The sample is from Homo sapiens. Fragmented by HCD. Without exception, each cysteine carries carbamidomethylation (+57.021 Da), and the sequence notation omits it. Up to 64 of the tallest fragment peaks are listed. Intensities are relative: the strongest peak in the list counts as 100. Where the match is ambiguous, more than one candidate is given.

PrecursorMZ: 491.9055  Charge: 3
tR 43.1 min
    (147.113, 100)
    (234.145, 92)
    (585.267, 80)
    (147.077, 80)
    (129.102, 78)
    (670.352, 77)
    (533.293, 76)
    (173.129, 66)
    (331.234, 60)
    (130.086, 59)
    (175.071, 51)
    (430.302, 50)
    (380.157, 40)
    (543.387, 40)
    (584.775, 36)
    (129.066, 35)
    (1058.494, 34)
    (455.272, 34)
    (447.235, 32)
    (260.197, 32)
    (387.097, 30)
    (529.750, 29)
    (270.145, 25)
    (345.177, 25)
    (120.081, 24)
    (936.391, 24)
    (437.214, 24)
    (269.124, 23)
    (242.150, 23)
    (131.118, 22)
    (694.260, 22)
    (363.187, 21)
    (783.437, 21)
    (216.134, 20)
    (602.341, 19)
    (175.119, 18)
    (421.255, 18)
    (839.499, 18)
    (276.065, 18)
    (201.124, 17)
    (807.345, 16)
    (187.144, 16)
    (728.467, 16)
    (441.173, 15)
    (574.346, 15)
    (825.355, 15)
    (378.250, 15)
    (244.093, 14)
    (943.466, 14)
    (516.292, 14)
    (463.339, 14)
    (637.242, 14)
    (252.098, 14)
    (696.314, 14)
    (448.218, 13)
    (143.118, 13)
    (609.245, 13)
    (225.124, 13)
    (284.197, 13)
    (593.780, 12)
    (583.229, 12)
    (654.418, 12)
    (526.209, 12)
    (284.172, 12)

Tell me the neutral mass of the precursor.
The neutral mass is 1472.695 Da, from (m/z − 1.00728) × 3.

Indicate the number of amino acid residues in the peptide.
Length: 13 residues.

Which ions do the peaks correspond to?
147.113 = y1, 234.145 = y2, 585.267 = y10-NH3 2+, 147.077 = a2, 129.102 = y1-H2O, 670.352 = y6, 533.293 = y5, 173.129 = internal-SL-CO, 130.086 = y1-NH3, 175.071 = b2, 584.775 = y10-H2O 2+, 1058.494 = y9, 529.750 = y9 2+, 270.145 = b3-H2O, 345.177 = y3-H2O, 437.214 = internal-HGIE, 242.150 = internal-LQ, 363.187 = y3, 783.437 = y7, 216.134 = y2-H2O, 421.255 = internal-LHGI, 276.065 = internal-DC, 201.124 = internal-SL, 244.093 = internal-QD, 943.466 = y8, 593.780 = y10 2+, 526.209 = internal-DCLH

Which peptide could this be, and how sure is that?
SSLQDCLHGIESK - very strong, 99%

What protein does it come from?
Cleavage and polyadenylation specificity factor subunit 6 (CPSF6, Q16630), residues 471 to 483.

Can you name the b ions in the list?
b2.

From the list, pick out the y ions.
y1, y2, y3, y5, y6, y7, y8, y9 and y10.

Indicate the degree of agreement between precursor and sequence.
m/z calculated: 491.9049. Resulting error: +1.2 ppm.